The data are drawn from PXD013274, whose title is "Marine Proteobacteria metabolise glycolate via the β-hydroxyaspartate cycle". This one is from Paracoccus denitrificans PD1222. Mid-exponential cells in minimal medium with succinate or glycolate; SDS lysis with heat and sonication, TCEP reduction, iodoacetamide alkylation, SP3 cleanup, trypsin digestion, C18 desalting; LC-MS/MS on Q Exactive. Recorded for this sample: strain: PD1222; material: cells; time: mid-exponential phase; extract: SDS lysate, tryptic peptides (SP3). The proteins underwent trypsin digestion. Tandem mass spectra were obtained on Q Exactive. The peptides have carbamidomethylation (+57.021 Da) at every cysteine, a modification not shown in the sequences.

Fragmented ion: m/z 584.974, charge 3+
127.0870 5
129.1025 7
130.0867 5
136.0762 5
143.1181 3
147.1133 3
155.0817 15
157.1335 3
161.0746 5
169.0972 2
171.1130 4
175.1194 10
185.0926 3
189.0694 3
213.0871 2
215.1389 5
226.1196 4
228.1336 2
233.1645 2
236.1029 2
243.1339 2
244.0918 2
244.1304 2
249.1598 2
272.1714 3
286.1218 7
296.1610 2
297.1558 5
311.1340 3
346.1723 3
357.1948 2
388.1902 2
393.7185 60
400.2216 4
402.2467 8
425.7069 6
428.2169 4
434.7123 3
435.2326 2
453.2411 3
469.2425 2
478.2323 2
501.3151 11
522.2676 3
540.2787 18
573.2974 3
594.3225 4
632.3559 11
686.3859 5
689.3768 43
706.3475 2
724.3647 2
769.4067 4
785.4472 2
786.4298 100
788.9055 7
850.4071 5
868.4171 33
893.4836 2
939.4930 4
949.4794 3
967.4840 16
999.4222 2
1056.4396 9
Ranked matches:
#1 DKGPAAPSSGVPGMVNLR, probability 99%
Modified residues: none; Molecular formula: C74H125N23O24S; Calculated mass: 1751.8989 Da; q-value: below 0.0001; From protein: CBS domain containing protein (Pden_3694, A1B8B7); Taxon: Paracoccus denitrificans; Precursor neutral mass: 1751.900 Da
Fragment matches:
127.0870 5 int GP-CO
129.1025 7 n/a
130.0867 5 n/a
136.0762 5 n/a
143.1181 3 n/a
147.1133 3 n/a
155.0817 15 int GP
157.1335 3 n/a
161.0746 5 int GM-CO
169.0972 2 int PA
171.1130 4 n/a
175.1194 10 y1
185.0926 3 int PS
189.0694 3 int GM
213.0871 2 n/a
215.1389 5 n/a
226.1196 4 b2-H2O
228.1336 2 int NL
233.1645 2 n/a
236.1029 2 n/a
243.1339 2 n/a
244.0918 2 n/a
244.1304 2 b2
249.1598 2 n/a
272.1714 3 n/a
286.1218 7 int PGM
296.1610 2 n/a
297.1558 5 int GPAA
311.1340 3 n/a
346.1723 3 n/a
357.1948 2 n/a
388.1902 2 n/a
393.7185 60 y7 2+
400.2216 4 n/a
402.2467 8 y3
425.7069 6 b10-H2O 2+
428.2169 4 int PSSGV
434.7123 3 b10 2+
435.2326 2 n/a
453.2411 3 n/a
469.2425 2 b5
478.2323 2 n/a
501.3151 11 y4
522.2676 3 b6-H2O
540.2787 18 b6
573.2974 3 n/a
594.3225 4 n/a
632.3559 11 y5
686.3859 5 n/a
689.3768 43 y6
706.3475 2 b8-H2O
724.3647 2 b8
769.4067 4 y7-NH3
785.4472 2 n/a
786.4298 100 y7
788.9055 7 n/a
850.4071 5 b10-H2O
868.4171 33 b10
893.4836 2 n/a
939.4930 4 a11
949.4794 3 b11-H2O
967.4840 16 b11
999.4222 2 n/a
1056.4396 9 n/a